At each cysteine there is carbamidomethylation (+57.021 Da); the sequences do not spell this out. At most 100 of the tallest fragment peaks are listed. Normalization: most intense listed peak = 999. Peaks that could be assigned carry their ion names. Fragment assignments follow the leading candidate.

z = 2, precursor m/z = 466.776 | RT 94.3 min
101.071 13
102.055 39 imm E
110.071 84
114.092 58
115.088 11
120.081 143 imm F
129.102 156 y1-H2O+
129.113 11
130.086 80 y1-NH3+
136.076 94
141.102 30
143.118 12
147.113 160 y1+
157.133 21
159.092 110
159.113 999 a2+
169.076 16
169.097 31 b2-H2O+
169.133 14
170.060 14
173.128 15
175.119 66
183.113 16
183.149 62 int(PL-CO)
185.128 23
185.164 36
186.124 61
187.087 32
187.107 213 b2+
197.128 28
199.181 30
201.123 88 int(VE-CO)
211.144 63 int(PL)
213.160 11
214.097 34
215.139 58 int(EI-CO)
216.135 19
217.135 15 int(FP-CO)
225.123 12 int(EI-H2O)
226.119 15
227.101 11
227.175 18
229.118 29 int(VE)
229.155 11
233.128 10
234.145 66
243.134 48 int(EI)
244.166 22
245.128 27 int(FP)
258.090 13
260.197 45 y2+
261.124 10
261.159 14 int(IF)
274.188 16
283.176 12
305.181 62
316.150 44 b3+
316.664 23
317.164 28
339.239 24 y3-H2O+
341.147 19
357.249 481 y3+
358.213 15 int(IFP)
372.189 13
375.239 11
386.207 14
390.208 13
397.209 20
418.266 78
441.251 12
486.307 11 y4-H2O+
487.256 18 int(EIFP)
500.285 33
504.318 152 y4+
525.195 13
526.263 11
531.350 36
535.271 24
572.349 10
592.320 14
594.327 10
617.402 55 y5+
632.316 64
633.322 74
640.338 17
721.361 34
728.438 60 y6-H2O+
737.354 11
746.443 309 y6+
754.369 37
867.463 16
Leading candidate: SVEIFPLK (99%)
PTMs: none; Theoretical neutral mass: 931.5379 Da; Explained intensity: 66%; Cleavages seen: 6 of 7; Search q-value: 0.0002; From protein: Family with sequence similarity 171, member A1 (Fam171a1, A2ATK9); Residues: 460-467; Precursor neutral mass: 931.537 Da; Order not fixed by the main ion series: S1-V2

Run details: The specimen is from Mus musculus. Experimental condition: genotype: wild type; material: forebrain; extract: integral membrane fraction (carbonate-extracted); time: adult. Proteins were subjected to digestion with trypsin.